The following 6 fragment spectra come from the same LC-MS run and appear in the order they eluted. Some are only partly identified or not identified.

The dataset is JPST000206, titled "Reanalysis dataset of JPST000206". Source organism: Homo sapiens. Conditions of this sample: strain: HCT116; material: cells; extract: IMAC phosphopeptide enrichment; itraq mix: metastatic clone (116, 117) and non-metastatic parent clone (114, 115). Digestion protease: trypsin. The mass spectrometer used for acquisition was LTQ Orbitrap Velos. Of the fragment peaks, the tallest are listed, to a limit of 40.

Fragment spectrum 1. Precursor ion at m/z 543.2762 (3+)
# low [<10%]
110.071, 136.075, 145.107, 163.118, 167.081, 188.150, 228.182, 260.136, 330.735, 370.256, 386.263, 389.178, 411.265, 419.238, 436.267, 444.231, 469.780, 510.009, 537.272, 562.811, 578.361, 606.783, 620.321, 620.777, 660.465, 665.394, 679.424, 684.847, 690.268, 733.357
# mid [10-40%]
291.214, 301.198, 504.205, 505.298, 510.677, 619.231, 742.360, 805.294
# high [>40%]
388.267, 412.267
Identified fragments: 136.075 is immonium Y, 145.107 is intact tag, 260.136 is b1, 291.214 is y1, 330.735 is y3^2+, 370.256 is y2-H2O, 388.267 is y2, 389.178 is b2, 412.267 is y4^2+, 436.267 is int YK[+144.1021], 469.780 is y5^2+, 504.205 is b3, 505.298 is y6^2+, 537.272 is precursor-H2O^3+, 562.811 is y7^2+, 619.231 is b4, 620.321 is y8^2+, 620.777 is b8^2+, 660.465 is y3, 684.847 is y9^2+, 690.268 is b5, 805.294 is b6
Candidate: [+144.1021]-DEDDADYK[+144.1021]PK[+144.1021]
ID confidence: 98%
Alternatives: none close
Calculated monoisotopic mass: 1626.8103 Da
Bonds covered: 9 of 9
From protein: DNA topoisomerase 1 (TOP1, P11387)
Organism: Homo sapiens

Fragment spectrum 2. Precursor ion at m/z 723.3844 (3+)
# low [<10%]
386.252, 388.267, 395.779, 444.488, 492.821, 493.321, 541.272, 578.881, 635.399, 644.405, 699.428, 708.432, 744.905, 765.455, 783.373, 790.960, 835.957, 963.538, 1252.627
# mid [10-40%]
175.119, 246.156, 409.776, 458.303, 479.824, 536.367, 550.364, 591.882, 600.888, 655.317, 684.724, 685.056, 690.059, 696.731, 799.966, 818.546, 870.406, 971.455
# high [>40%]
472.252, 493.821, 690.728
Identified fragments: 175.119 is y1, 246.156 is y2, 409.776 is b3^2+, 458.303 is b4^2+, 472.252 is y4, 493.821 is b5^2+, 541.272 is y5-H3PO4, 550.364 is b6^2+, 591.882 is b7-H2O^2+, 600.888 is b7^2+, 635.399 is b8-H2O^2+, 644.405 is b8^2+, 655.317 is y6-H3PO4, 690.728 is precursor-H3PO4^3+, 699.428 is b9-H2O^2+, 708.432 is b9^2+, 765.455 is b10^2+, 783.373 is y7-H3PO4, 799.966 is b11-H3PO4^2+, 818.546 is b3, 870.406 is y8-H3PO4, 971.455 is y9-H3PO4, 1252.627 is y12-H3PO4
Candidate: [+144.1021]-K[+144.1021]K[+144.1021]EPAITSQNS[+79.9663]PEAR
ID confidence: 99%
Alternatives: none close
Calculated monoisotopic mass: 2167.1364 Da
Bonds covered: 11 of 14
From protein: Transcription elongation factor A protein 1 (TCEA1, P23193)
Organism: Homo sapiens

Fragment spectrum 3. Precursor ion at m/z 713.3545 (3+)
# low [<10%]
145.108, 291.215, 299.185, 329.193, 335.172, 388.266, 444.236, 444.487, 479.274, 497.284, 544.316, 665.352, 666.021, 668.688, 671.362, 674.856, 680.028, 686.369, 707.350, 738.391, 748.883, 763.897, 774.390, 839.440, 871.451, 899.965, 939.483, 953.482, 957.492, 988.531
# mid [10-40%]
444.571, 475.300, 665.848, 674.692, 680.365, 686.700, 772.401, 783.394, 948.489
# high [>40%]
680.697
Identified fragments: 145.108 is intact tag, 291.215 is y1, 299.185 is b2, 475.300 is y3, 479.274 is b4-H2O, 497.284 is b4, 544.316 is y4-H3PO4, 680.365 is y13-H3PO4^2+, 680.697 is precursor-H3PO4^3+, 707.350 is precursor-H2O^3+, 738.391 is b7, 748.883 is b15^2+, 772.401 is y15-H3PO4^2+, 783.394 is b16-H3PO4^2+, 839.440 is b8, 871.451 is y17-H3PO4^2+, 899.965 is y18-H3PO4^2+, 953.482 is b9, 988.531 is y9-H3PO4
Candidate: [+144.1021]-PGPTPSGTNVGSSGRS[+79.9663]PSK[+144.1021]
ID confidence: 98%
Alternatives: none close
Calculated monoisotopic mass: 2137.0408 Da
Bonds covered: 8 of 18
From protein: Protein transport protein Sec61 subunit beta (SEC61B, P60468)
Organism: Homo sapiens

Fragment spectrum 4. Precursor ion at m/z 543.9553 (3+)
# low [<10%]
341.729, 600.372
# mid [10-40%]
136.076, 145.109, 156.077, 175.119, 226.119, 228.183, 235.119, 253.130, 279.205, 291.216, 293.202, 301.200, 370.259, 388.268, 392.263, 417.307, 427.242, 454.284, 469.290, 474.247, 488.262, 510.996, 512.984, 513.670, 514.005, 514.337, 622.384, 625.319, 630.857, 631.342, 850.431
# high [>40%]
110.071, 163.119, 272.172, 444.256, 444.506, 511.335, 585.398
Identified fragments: 110.071 is immonium H, 145.109 is intact tag, 175.119 is y1, 272.172 is y2, 293.202 is b3^2+, 341.729 is b4^2+, 417.307 is b1, 454.284 is b6^2+, 474.247 is y8-H3PO4^2+, 488.262 is y4-H3PO4, 585.398 is b3, 625.319 is y5-H3PO4, 630.857 is b9-H3PO4^2+, 850.431 is y7-H3PO4
Candidate: [+144.1021]-K[+144.1021]PAPPQHFS[+79.9663]PR
ID confidence: 99%
Alternatives: none close
Calculated monoisotopic mass: 1628.8432 Da
Bonds covered: 6 of 10
From protein: Ubiquitin carboxyl-terminal hydrolase 36 (USP36, Q9P275)
Organism: Homo sapiens

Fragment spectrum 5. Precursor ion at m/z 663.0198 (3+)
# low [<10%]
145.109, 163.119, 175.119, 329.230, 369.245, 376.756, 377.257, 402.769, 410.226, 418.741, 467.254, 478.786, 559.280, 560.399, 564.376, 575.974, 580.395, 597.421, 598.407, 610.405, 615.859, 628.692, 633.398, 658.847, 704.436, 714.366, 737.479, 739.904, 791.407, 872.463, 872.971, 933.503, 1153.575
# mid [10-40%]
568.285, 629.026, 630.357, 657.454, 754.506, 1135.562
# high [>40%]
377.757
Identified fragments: 145.109 is intact tag, 175.119 is y1, 329.230 is y4^2+, 369.245 is y5-NH3^2+, 377.757 is y5^2+, 467.254 is b7-H3PO4^2+, 478.786 is y7^2+, 560.399 is y3, 564.376 is b2, 568.285 is b9-H3PO4^2+, 580.395 is int PPLK[+144.1021], 630.357 is precursor-H3PO4^3+, 633.398 is b3-H3PO4, 657.454 is y4, 704.436 is b4-H3PO4, 737.479 is y5-NH3, 754.506 is y5, 933.503 is b7-H3PO4, 1135.562 is b9-H3PO4
Candidate: [+144.1021]-K[+144.1021]FS[+79.9663]AGGDSDPPLK[+144.1021]R
ID confidence: 90%
Alternatives: none close
Calculated monoisotopic mass: 1986.0301 Da
Bonds covered: 6 of 13
From protein: Zinc finger CCCH domain-containing protein 11A (ZC3H11A, O75152)
Organism: Homo sapiens

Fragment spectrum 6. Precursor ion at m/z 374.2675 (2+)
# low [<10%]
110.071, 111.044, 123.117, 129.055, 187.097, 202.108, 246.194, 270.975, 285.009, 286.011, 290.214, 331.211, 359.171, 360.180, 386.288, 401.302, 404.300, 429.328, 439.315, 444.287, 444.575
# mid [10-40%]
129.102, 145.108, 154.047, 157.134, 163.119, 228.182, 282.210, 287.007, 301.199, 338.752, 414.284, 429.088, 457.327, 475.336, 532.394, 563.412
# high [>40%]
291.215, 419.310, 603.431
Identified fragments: nothing assigned
Candidate: no peptide assigned